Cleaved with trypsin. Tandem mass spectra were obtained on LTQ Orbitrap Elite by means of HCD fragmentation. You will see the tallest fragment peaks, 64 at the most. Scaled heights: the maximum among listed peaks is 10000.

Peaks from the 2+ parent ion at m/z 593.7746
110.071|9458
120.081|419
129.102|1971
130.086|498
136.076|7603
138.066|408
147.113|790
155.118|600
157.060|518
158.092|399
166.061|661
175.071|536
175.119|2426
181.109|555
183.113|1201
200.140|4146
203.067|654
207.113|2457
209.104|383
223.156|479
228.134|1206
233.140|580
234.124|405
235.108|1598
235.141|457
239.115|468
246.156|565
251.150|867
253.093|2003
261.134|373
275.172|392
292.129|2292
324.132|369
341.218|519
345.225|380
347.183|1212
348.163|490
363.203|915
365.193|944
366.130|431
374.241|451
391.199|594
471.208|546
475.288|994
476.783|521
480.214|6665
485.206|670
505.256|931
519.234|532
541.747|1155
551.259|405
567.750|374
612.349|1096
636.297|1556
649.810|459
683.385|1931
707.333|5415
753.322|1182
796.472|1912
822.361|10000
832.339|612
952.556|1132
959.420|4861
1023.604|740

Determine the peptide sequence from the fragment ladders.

Converting the precursor at m/z 593.7746 (2+) to neutral mass gives 1185.535 Da.

Stepping through the y ions from the C-terminus, beginning from water plus a proton (19.018):
y1 175.119: +156.101 = R
y2 246.156: +71.037 = A
y3 345.225: +99.069 = V
y4 505.256: +160.031 = C(+57.02)
y5 636.297: +131.041 = M
y6 707.333: +71.036 = A
y7 822.361: +115.028 = D
y8 959.420: +137.059 = H
From the final y ion to the full peptide (MH+): 227.12 = possibly A + R, or L/I + N, or Q + V

b series (read from the N-terminus; start 1.007, a proton):
b2 228.134: +227.127 = possibly A + R, or L/I + N, or Q + V
b3 365.193: +137.059 = H
b ion 551.259: +186.066 = possibly W, or A + D, or E + G

From these steps alone: <227.127>HDAMC(cam)VAR.

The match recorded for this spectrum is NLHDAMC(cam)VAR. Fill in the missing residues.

- NL: calculated 227.127, observed 227.127
The peptide's calculated mass is 1185.538 Da.

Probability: 99%
Peaks accounted for: 110.071 (immonium H) | 158.092 (y1-NH3) | 175.119 (y1) | 200.140 (a2) | 223.156 (internal LH-CO) | 228.134 (b2) | 246.156 (y2) | 251.150 (internal LH) | 253.093 (internal HD) | 324.132 (internal HDA) | 345.225 (y3) | 347.183 (b3-H2O) | 348.163 (b3-NH3) | 365.193 (b3) | 505.256 (y4) | 551.259 (b5) | 636.297 (y5) | 707.333 (y6) | 822.361 (y7) | 959.420 (y8)
Likely also present: YAGVIAHTVGAK (2+), giving 147.113 (y1) | 235.108 (b2) | 275.172 (y3) | 292.129 (b3) | 374.241 (y4) | 391.199 (b4) | 475.288 (y5) | 612.349 (y6) | 683.385 (y7) | 796.472 (y8) | 952.556 (y10)